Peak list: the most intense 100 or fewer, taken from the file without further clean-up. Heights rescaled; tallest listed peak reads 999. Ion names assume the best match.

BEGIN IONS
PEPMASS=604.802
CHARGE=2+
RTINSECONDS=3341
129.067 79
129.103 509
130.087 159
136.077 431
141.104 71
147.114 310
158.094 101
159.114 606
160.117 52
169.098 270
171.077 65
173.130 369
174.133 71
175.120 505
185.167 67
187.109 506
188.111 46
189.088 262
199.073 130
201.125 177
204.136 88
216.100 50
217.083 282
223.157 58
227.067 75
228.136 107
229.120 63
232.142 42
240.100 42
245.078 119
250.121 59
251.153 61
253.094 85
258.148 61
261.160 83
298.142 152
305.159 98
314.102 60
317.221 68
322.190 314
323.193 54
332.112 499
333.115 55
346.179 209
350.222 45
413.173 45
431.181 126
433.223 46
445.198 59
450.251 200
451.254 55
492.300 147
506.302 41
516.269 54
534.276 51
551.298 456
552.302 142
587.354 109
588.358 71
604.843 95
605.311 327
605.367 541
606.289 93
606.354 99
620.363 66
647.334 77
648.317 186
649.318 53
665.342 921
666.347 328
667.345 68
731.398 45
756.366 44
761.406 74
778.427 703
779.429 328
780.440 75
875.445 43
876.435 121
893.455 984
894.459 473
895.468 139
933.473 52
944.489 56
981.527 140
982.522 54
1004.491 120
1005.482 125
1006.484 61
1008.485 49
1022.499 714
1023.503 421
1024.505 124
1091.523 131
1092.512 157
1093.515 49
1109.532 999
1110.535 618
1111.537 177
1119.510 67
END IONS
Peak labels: 175.12 y1 +R, 322.19 y2 +F, 450.25 y3 +Q, 551.30 y4 +T, 665.34 y5 +N, 778.43 y6 +L, 893.46 y7 +D, 1022.50 y8 +E, 1109.53 y9 +S, 187.11 b2 +VS, 431.18 b4 +ED, 158.09 y1-NH3, 433.22 y3-NH3, 534.28 y4-NH3, 647.33 y5-H2O, 648.32 y5-NH3, 761.41 y6-NH3, 875.45 y7-H2O, 876.44 y7-NH3, 1004.49 y8-H2O, 1091.52 y9-H2O, 1092.51 y9-NH3, 169.10 b2-H2O, 298.14 b3-H2O, 413.17 b4-H2O, 159.11 a2, 189.09 int SE-CO, 199.07 int SE-H2O, 201.13 int DL-CO, 216.10 int NT, 217.08 int SE, 227.07 int ED-H2O, 228.14 int LN, 229.12 int DL, 245.08 int ED, 314.10 int SED-H2O, 332.11 int SED, 445.20 int SEDL, 160.12 a2 M+1, 188.11 b2 M+1, 323.19 y2 M+1, 333.12 int SED M+1, 451.25 y3 M+1, 552.30 y4 M+1, 649.32 y5-NH3 M+1, 666.35 y5 M+1, 667.35 y5 M+2, 779.43 y6 M+1, 894.46 y7 M+1, 895.47 y7 M+2, 1023.50 y8 M+1, 1024.51 y8 M+2, 1093.52 y9-NH3 M+1, 1110.54 y9 M+1, 1111.54 y9 M+2
Best match: VSEDLNTQFR
Match probability: 0.99
Could also be: none in contention
Calculated monoisotopic mass: 1207.5833 Da
Explained intensity: 71%
Bond coverage: 9 of 9
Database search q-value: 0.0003
Species: Bombyx mori
Observed mass: 1207.589 Da
Order not fixed by the main ion series: none

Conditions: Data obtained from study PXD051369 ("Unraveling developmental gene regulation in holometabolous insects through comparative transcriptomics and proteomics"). The biological material was derived from Bombyx mori. Conditions of this sample: material: whole animal; time: egg, freshly laid (white); stage: egg. The sample was digested using trypsin. Peptides were fragmented with HCD and the spectra were recorded on Orbitrap Exploris 480.